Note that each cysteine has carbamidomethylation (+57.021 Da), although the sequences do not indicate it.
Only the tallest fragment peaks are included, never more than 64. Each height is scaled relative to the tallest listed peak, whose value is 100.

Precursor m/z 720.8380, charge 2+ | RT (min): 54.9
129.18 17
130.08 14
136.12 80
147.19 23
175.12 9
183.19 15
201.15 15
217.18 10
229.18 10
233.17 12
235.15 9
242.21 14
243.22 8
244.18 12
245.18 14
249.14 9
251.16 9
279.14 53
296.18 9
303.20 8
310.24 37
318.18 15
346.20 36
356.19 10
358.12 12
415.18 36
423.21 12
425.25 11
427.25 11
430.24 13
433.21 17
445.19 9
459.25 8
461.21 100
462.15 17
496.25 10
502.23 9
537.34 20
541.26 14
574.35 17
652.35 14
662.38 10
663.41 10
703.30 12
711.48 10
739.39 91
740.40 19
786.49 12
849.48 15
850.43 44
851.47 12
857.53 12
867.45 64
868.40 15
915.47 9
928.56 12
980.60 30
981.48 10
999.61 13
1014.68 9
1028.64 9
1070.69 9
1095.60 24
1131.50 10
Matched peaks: 147.19 y1 | 310.24 y2 | 423.21 y3 | 537.34 y4 | 652.35 y5 | 739.39 y6 | 867.45 y7 | 980.60 y8 | 1095.60 y9 | 183.19 b2 | 346.20 b3 | 461.21 b4 | 574.35 b5 | 1131.50 b10 | 129.18 y1-H2O | 849.48 y7-H2O | 850.43 y7-NH3 | 318.18 a3 | 433.21 a4 | 136.12 imm. Y | 462.15 b4 13C | 740.40 y6 13C | 851.47 y7-NH3 13C | 868.40 y7 13C | 981.48 y8 13C
Top candidate: [-17.0265]-QAYDLQSDNLYK (prob. 0.50); alternatively [-17.0265]-QAYDLQSDNIYK (prob. 0.50)
Observed mass: 1439.661 Da

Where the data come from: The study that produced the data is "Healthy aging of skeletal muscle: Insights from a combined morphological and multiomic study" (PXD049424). Sample origin: Homo sapiens. Cryosections lysed in SDS buffer with sonication, reduced (TCEP), alkylated (IAA), S-Trap trypsin digestion; nano-LC C18 120 min gradient, DIA acquisition on Orbitrap with iRT standards; MaxQuant library-based LFQ. Sample details: material: skeletal muscle biopsy; clinical group: healthy (no neuromuscular disorder); extract: whole tissue protein lysate, tryptic digest. The digest was prepared with trypsin. MS2 spectra: HCD, acquired on Orbitrap Fusion Lumos. Fragment tolerance: 0.5 m/z.